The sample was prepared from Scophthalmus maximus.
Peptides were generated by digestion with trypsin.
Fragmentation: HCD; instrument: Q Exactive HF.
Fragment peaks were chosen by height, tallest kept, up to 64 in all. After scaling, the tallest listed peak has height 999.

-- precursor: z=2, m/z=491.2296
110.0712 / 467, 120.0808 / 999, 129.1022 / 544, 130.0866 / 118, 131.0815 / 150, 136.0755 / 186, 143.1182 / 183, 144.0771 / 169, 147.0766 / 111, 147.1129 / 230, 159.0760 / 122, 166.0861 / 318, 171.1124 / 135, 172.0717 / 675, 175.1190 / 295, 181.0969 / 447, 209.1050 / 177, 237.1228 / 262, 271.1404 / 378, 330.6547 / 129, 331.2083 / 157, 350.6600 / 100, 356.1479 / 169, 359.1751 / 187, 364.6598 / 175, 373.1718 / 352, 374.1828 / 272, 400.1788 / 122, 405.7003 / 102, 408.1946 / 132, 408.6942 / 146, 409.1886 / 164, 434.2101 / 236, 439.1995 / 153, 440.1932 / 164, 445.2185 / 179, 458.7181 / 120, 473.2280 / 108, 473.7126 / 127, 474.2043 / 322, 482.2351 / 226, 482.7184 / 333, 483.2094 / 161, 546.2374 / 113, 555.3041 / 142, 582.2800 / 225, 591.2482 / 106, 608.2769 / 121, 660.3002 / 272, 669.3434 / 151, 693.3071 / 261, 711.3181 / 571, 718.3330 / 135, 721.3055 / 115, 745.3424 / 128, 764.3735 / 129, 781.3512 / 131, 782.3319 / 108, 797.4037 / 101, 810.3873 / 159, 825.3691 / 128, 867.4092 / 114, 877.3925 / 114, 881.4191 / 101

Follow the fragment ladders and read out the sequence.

The precursor, m/z 491.2296 with charge state 2+, has neutral mass 980.445 Da.

y series, reading in from the C-terminus, initial value water plus a proton (19.018):
y1 166.0861: +147.0683 = F
y2 237.1228: +71.0367 = A
y3 374.1828: +137.0600 = H
y4 445.2185: +71.0357 = A
y5 582.2800: +137.0615 = H
y6 711.3181: +129.0381 = E
y7 810.3873: +99.0692 = V
y8 867.4092: +57.0219 = G
Step from the final y ion to the whole peptide (MH+): 114.04 = N

The b ions, taken from the N-terminus, build up from a proton (1.007):
b2 172.0717: +171.0644 = a gap, perhaps G + N
b3 271.1404: +99.0687 = V
b4 400.1788: +129.0384 = E
b6 608.2769: +208.0981 = a gap, perhaps A + H
b7 745.3424: +137.0655 = H
Mass difference, last b ion to MH+ minus H2O: 218.10 = a gap, perhaps A + F

The peptide matched here is NGVEHAHAF; its mass is calculated as 980.446 Da.

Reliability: very strong
Interpreted peaks: imm(F) (120.0808) | b2 (172.0717) | y6 (711.3181) | imm(H) (110.0712) | b3 (271.1404) | b7 2+ (373.1718) | precursor-NH3 2+ (482.7184) | y1 (166.0861) | y3 (374.1828) | y2 (237.1228) | y6-H2O (693.3071) | y8 2+ (434.2101) | y5 (582.2800) | y4 (445.2185) | internal HA (209.1050) | b7-NH3 2+ (364.6598) | a2 (144.0771) | y7 (810.3873) | b8 2+ (408.6942) | b7 (745.3424) | b4 (400.1788) | b6 (608.2769) | y8 (867.4092) | b6-NH3 (591.2482) | y7 2+ (405.7003)